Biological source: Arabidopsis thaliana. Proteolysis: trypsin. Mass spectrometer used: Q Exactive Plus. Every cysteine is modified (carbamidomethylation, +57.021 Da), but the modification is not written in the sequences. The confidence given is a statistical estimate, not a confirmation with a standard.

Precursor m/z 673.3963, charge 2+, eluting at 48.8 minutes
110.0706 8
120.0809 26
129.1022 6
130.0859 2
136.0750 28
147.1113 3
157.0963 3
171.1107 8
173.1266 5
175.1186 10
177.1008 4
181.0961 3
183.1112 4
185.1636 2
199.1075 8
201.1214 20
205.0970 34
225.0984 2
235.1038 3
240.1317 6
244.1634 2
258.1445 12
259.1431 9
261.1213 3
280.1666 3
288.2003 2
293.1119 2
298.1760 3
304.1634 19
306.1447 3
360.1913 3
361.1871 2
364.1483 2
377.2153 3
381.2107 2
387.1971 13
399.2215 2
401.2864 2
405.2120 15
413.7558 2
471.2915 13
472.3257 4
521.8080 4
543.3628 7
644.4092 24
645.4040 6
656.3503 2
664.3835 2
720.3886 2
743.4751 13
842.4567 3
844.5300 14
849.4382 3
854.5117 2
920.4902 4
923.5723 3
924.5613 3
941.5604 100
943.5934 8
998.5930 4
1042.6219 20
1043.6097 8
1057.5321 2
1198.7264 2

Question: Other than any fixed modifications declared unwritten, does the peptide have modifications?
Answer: No modifications to list.

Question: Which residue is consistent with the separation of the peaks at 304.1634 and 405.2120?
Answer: The residue mass of threonine (T) is 101.0477, which matches the gap of 101.0486.

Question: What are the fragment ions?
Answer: {"175.12": "y(1) +R", "288.20": "y(2) +L", "401.29": "y(3) +L", "472.33": "y(4) +A", "543.36": "y(5) +A", "644.41": "y(6) +T", "743.48": "y(7) +V", "844.53": "y(8) +T", "941.56": "y(9) +P", "471.29": "y(9)++", "1042.62": "y(10) +T", "521.81": "y(10)++", "1198.73": "y(12) +GV", "205.10": "b(2) +FG", "304.16": "b(3) +V", "405.21": "b(4) +T", "413.76": "y(8)-H2O++", "923.57": "y(9)-H2O", "924.56": "y(9)-NH3", "387.20": "b(4)-H2O", "177.10": "a(2)", "377.22": "a(4)", "664.38": "parent-H2O++", "129.10": "internal GV-CO", "157.10": "internal GV", "171.11": "internal TP-CO", "173.13": "internal VT-CO", "181.10": "internal TP-H2O", "183.11": "internal VT-H2O", "199.11": "internal TP", "201.12": "internal VT", "240.13": "internal GVT-H2O", "258.14": "internal GVT", "280.17": "internal VTP-H2O", "298.18": "internal VTP", "399.22": "internal VTPT", "120.08": "Imm-F"}

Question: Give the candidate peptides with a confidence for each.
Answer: FGVTPTVTAALLR
Confidence in the match: high

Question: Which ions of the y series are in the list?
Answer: y1, y2, y3, y4, y5, y6, y7, y8, y9, y10 and y12.

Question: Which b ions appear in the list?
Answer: b2, b3 and b4.